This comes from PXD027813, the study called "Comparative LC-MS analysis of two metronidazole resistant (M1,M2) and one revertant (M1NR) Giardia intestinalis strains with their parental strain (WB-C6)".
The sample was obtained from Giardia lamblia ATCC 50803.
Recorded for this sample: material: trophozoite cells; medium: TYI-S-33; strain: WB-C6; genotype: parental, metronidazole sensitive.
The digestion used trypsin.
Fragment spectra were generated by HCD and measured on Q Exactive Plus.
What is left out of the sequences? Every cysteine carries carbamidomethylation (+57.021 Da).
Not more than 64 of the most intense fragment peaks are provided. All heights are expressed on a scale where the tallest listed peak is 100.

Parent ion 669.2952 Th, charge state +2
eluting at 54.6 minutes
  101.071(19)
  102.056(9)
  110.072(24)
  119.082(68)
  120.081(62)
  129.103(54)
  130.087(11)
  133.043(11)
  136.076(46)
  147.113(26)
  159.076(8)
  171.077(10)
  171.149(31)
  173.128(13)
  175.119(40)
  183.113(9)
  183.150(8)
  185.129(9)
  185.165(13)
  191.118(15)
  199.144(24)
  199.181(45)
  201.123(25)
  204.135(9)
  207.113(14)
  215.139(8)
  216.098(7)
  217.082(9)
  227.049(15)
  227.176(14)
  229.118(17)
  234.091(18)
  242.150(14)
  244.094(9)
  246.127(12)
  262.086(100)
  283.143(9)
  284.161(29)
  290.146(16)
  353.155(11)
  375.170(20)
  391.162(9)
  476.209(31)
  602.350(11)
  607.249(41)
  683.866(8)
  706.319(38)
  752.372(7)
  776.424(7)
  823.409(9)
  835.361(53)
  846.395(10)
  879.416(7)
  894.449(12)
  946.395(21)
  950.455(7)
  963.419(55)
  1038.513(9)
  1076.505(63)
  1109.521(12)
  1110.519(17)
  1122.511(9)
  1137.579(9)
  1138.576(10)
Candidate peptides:
- TCLQEVMGEDR, very high, 99%
PTMs: only the fixed ones
Elemental formula: C52H88N16O21S2
Monoisotopic mass: 1336.5751 Da
Matched intensity: 39%
Bond coverage: 8 of 10
Protein's organism: Giardia intestinalis
Stretches of unproven order: T1-C2, G8-E9
Peak annotations: 262.086 -> b2, 1076.505 -> y9, 963.419 -> y8, 835.361 -> y7, 607.249 -> y5, 175.119 -> y1, 706.319 -> y6, 476.209 -> y4, 946.395 -> y8-NH3, 375.170 -> b3, 101.071 -> immonium Q, 234.091 -> a2, 290.146 -> y2, 133.043 -> immonium C(cam), 102.056 -> immonium E
Another precursor seems to contribute: IDSEAANAWYAK, charge 2, m/z 669.82; its peaks: 147.113 -> y1, 229.118 -> b2, 752.372 -> y6, 823.409 -> y7, 894.449 -> y8, 1110.519 -> y10